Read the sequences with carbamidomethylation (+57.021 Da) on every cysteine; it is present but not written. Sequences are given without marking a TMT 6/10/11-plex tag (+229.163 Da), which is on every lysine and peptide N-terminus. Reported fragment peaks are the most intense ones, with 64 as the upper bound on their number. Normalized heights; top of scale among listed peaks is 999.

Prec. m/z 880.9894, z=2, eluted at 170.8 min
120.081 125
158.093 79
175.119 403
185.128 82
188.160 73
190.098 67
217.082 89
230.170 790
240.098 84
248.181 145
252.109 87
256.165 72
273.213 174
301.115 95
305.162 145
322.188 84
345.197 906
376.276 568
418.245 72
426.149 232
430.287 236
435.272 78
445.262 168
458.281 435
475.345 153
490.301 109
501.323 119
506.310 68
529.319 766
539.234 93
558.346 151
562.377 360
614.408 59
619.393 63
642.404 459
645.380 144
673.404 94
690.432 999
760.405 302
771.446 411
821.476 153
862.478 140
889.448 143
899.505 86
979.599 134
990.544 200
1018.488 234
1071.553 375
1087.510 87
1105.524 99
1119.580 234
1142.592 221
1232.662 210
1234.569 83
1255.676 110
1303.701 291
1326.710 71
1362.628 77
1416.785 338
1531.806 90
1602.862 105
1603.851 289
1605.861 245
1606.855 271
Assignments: y1 +R (175.119), y2 +F (322.188), y3 +L (435.272), y4 +A (506.310), y5 +L (619.393), y6 +A (690.432), y8 +GD (862.478), y9 +Q (990.544), y10 +E (1119.580), y11 +L (1232.662), y12 +A (1303.701), y13 +L (1416.785), b1 +D (345.197), b2 +L (458.281), b3 +A (529.319), b4 +L (642.404), b5 +E (771.446), b6 +Q (899.505), b8 +GD (1071.553), b9 +A (1142.592), b10 +L (1255.676), b11 +A (1326.710), y1-NH3 (158.093), y2-NH3 (305.162), y3-NH3 (418.245), y6-NH3 (673.404), a2 (430.287), a3 (501.323), a4 (614.408), int. LA (185.128), int. ALA (256.165), int. QGD (301.115), Imm-F (120.081), cleaved tag (230.170)
Putative peptide: DLALEQGDALALFR
Reliability: 99%
Molecular formula: C76[13C]4H130N19[15N]O24
Calculated mass: 1759.9671 Da
Mass error: -1.6 ppm
Share of listed intensity explained: 64%
Protein: Ras GTPase-activating-like protein IQGAP1 (IQGAP1, P46940)
Protein positions: 313-326
Precursor neutral mass: 1759.964 Da
Termini: one end was not made by the enzyme

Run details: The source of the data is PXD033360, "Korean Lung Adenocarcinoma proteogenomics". The biological material was derived from Homo sapiens. Sample conditions: material: lung tissue; clinical group: never-smoker lung adenocarcinoma without EGFR or ALK alteration; extract: tryptic peptides, high-pH reversed-phase fraction, global proteome; fraction: 16. Proteins were proteolysed with trypsin. Peptides were fragmented with HCD and the spectra were recorded on Q Exactive.